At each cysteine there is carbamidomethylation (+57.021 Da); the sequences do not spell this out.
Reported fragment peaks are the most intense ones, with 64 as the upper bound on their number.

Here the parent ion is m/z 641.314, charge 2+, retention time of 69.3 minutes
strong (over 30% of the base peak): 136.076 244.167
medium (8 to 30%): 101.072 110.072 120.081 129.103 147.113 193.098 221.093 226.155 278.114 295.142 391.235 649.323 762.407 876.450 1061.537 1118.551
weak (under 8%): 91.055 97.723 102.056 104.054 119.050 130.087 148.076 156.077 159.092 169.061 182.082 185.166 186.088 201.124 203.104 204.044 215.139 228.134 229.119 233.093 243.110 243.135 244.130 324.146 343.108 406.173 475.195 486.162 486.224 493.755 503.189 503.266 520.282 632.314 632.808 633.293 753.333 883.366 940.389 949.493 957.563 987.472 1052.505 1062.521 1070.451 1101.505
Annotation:
ion	m/z
Imm-Q	101.072
Imm-E	102.056
Imm-F	120.081
y1-H2O	129.103
y1-NH3	130.087
Imm-Y	136.076
y1	147.113
int. GQ	186.088
a2	193.098
int. LE-CO	215.139
b2	221.093
y2-H2O	226.155
int. NL	228.134
int. QN	243.110
int. LE	243.135
y2	244.167
b3	278.114
y3	391.235
b4	406.173
int. NLEE	486.224
y8-H2O^2+	493.755
b5-NH3	503.189
y4	520.282
y5	649.323
y6	762.407
y7	876.450
y8-NH3	987.472
y9	1061.537
y10	1118.551
Assignment: YGGQNLEEFPK
Conf.: near certain, 99%
Mods: none
Molecular formula: C58H84N14O19
Calculated monoisotopic mass: 1280.6037 Da
Explained intensity: 72%
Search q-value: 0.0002
Protein match: ATP synthase-coupling factor 6, mitochondrial (NEMVEDRAFT_v1g248032, A7SY16)
Species: Nematostella vectensis
Measured neutral mass: 1280.613 Da

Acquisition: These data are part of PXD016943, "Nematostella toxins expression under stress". The sample material stems from Nematostella vectensis. The enzyme used for digestion was trypsin. Mass spectrometer: Q Exactive. Fragmentation method: HCD.